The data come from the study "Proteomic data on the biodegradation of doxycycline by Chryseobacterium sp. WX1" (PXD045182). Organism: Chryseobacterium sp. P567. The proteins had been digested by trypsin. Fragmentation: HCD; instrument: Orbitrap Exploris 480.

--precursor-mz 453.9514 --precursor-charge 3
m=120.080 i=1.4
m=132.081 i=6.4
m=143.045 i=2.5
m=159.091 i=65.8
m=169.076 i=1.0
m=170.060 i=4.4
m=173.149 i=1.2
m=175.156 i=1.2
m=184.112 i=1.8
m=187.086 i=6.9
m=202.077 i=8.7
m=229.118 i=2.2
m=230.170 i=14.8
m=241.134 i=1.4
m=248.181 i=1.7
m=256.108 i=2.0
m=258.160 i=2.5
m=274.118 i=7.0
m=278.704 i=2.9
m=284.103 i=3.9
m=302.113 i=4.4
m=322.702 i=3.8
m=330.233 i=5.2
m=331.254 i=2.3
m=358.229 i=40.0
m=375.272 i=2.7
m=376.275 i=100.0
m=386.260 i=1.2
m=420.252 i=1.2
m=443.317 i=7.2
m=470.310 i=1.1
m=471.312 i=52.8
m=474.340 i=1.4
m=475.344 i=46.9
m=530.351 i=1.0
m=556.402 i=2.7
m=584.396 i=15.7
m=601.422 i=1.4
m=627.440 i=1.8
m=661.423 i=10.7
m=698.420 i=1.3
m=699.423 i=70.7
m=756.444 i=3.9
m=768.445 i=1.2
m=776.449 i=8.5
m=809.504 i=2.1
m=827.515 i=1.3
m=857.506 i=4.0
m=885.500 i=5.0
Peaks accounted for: 376.275 is y1 +K(+229.16), 475.344 is y2 +V, 661.423 is y3 +W, 776.449 is y4 +D, 358.229 is b1 +(+229.16)-Q, 471.312 is b2 +L, 584.396 is b3 +I, 699.423 is b4 +D, 885.500 is b5 +W, 322.702 is y3-NH3++, 330.233 is a1, 443.317 is a2, 556.402 is a3, 857.506 is a5, 229.118 is int(ID), 274.118 is int(DW-CO), 302.113 is int(DW), 159.091 is imm W, 230.170 is intact tag
Candidate peptides:
  (+229.16)-QLIDWVK(+229.16) | 0.99
Precursor mass error: -0.3 ppm; Bond coverage: 6 of 6; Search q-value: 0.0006